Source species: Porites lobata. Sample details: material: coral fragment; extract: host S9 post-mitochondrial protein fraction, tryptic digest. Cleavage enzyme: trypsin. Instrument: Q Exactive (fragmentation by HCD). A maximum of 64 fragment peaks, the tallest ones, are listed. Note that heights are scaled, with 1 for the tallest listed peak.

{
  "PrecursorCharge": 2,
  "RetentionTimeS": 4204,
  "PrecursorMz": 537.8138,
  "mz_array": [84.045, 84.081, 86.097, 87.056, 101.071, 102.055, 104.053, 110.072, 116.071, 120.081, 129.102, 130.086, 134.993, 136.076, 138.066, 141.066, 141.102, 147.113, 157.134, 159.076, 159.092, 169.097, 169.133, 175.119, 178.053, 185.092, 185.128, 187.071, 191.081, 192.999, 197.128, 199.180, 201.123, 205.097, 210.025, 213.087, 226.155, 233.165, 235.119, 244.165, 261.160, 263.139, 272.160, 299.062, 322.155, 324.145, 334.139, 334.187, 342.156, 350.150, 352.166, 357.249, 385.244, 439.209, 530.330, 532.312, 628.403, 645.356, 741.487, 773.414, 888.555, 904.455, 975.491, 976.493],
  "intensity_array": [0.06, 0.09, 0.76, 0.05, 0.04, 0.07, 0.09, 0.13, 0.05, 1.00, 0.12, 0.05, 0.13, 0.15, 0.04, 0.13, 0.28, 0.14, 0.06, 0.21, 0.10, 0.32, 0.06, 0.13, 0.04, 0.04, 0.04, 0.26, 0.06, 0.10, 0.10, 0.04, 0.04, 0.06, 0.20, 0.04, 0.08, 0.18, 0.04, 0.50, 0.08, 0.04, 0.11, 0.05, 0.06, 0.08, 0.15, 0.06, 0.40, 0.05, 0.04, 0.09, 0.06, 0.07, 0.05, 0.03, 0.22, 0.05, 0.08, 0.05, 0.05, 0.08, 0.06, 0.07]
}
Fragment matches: 147.113 y1+ +K, 244.165 y2+ +P, 357.249 y3+ +I, 628.403 y6+ +SAI, 741.487 y7+ +L, 888.555 y8+ +F, 187.071 b2+ +GE, 334.139 b3+ +F, 129.102 y1-H2O+, 130.086 y1-NH3+, 226.155 y2-H2O+, 159.076 a2+, 157.134 int AI-CO, 185.128 int AI, 201.123 int LS, 233.165 int FL-CO, 261.160 int FL, 272.160 int LSA, 385.244 int LSAI, 84.045 imm. E-H2O, 84.081 imm. K-NH3, 86.097 imm. L/I, 102.055 imm. E, 120.081 imm. F
What it could be:
1. GEFLSAIIPK | 99%
Elemental formula: C51H83N11O14; Matched intensity: 55%; From protein: Bactericidal permeability-increasing protein (PLOB_00025094, A0ABN8MVX2); Species: Porites lobata; Neutral mass: 1073.613 Da; Order taken from the database: G1-E2, S5-I7